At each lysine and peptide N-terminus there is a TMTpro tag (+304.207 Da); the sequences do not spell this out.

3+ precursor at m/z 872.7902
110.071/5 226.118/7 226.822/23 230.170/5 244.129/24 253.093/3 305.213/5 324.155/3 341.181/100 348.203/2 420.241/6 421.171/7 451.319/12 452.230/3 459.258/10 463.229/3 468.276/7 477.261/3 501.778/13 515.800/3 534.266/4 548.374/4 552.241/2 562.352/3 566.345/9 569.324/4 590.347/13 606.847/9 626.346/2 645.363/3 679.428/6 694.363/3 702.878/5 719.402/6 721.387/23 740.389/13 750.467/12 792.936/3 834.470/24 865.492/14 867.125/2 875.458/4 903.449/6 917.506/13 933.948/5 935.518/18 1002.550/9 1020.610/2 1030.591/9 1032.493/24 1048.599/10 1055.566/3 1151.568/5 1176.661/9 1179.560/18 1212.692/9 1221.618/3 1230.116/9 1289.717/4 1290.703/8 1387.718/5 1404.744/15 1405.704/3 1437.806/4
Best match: YTGNYEFPQPLHDALDK
Probability: 0.99
Theoretical neutral mass: 2615.3517 Da | Mass error: -1.1 ppm | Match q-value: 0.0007 | Precursor neutral mass: 2615.349 Da | Peptide ends: one end was not made by the enzyme | Order not shown by the fragments: P8-Q9, P10-L11
What each peak is: 1032.493 b(6); 1179.560 b(7); 865.492 y(5); 740.389 b(4); 501.778 y(6)^2; 451.319 y(1); 750.467 y(4); 1002.550 y(6); 566.345 y(2); 606.847 y(8)^2; 1212.692 y(8); 468.276 b(1); 719.402 y(10)^2; 679.428 y(3); 903.449 b(5); 933.948 b(13)^2; 1151.568 a(7); 110.071 imm. H; 305.213 cleaved tag; 534.266 int. PLHDA; 1437.806 y(10); 875.458 a(5); 569.324 b(2); 463.229 int. PLHD; 792.936 y(11)^2; 626.346 b(3); 348.203 int. PLH

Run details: Cleaved with trypsin. The peptides were measured on Orbitrap Fusion Lumos.